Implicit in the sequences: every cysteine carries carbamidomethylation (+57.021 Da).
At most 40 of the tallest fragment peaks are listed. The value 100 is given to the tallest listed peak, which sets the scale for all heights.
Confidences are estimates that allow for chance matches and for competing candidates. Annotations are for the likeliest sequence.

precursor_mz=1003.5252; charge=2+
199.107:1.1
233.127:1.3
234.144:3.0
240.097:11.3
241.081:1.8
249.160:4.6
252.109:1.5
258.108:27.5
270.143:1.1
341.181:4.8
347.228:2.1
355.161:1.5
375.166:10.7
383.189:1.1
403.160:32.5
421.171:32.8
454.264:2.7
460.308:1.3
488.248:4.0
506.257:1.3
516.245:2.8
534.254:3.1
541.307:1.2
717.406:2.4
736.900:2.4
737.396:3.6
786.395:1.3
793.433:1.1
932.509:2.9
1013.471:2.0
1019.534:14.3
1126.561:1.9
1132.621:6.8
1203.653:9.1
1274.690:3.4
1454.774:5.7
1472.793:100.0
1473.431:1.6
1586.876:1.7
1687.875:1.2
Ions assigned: 234.144 y2+ +SK | 347.228 y3+ +L | 460.308 y4+ +L | 717.406 y7+ +GAE | 932.509 y9+ +TN | 1019.534 y10+ +S | 1132.621 y11+ +I | 1203.653 y12+ +A | 1274.690 y13+ +A | 1472.793 y15+ +PT | 736.900 y15++ | 258.108 b2+ +EQ | 421.171 b3+ +Y | 534.254 b4+ +I | 1454.774 y15-H2O+ | 240.097 b2-H2O+ | 241.081 b2-NH3+ | 403.160 b3-H2O+ | 516.245 b4-H2O+ | 506.257 a4+ | 199.107 int. PT | 270.143 int. PTA | 341.181 int. PTAA | 454.264 int. PTAAI | 737.396 y15++ isotope
Possible peptides:
1) EQYIPTAAISTNGAELLSK, 0.99
Mods: none | Formula: C88H144N22O31 | Theoretical neutral mass: 2005.0368 Da | Explained intensity: 88% | Bonds covered: 12 of 18 | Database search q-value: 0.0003 | Observed mass: 2005.036 Da

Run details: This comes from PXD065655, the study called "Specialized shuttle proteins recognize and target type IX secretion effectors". The biological source of the sample is Flavobacterium johnsoniae. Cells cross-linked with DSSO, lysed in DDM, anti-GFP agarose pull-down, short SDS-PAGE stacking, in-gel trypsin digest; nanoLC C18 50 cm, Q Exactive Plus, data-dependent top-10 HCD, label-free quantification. Sample details: strain: CJ1827 (streptomycin-resistant derivative of ATCC 17061); material: cell lysate; medium: Casitone Yeast Extract (CYE); extract: anti-GFP co-immunoprecipitation after DSSO cross-linking. Proteins were proteolysed with trypsin. Tandem mass spectra were obtained on Q Exactive Plus. Multiply charged fragments may be listed at their singly charged m/z, since the data were charge-deconvoluted.